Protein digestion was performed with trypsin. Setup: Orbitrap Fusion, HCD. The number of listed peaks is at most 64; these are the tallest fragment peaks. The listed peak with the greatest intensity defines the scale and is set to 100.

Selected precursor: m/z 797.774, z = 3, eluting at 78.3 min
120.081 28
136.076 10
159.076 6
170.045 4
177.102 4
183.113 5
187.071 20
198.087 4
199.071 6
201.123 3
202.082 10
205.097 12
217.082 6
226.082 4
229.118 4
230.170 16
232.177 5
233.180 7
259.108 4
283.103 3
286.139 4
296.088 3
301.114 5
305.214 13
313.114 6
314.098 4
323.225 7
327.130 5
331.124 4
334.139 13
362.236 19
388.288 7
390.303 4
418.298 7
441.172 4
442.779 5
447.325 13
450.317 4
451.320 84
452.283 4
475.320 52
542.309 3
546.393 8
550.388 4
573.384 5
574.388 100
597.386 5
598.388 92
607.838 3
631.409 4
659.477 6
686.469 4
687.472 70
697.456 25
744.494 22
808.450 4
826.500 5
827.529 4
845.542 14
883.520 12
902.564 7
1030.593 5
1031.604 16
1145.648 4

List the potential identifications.
#1 [+304.2071]-GIVIGTGENSEFGEVFK[+304.2071] - 99%

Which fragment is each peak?
120.081 = F immonium; 159.076 = int. GT; 177.102 = int. FG-CO; 187.071 = int. GE; 199.071 = int. SE-H2O; 201.123 = int. EV-CO; 202.082 = int. NS; 205.097 = int. FG; 217.082 = int. SE; 229.118 = int. EV; 283.103 = int. GEN-H2O; 286.139 = int. GEV; 301.114 = int. GEN; 305.214 = whole tag; 313.114 = int. ENS-H2O; 331.124 = int. ENS; 334.139 = int. EFG; 362.236 = b1; 447.325 = a2; 451.320 = y1; 475.320 = b2; 546.393 = a3; 574.388 = b3; 598.388 = y2; 659.477 = a4; 687.472 = b4; 697.456 = y3; 744.494 = b5; 826.500 = y4; 827.529 = b6-H2O; 845.542 = b6; 883.520 = y5; 902.564 = b7; 1030.593 = y6; 1031.604 = b8; 1145.648 = b9

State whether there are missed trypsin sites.
Missed sites: 0.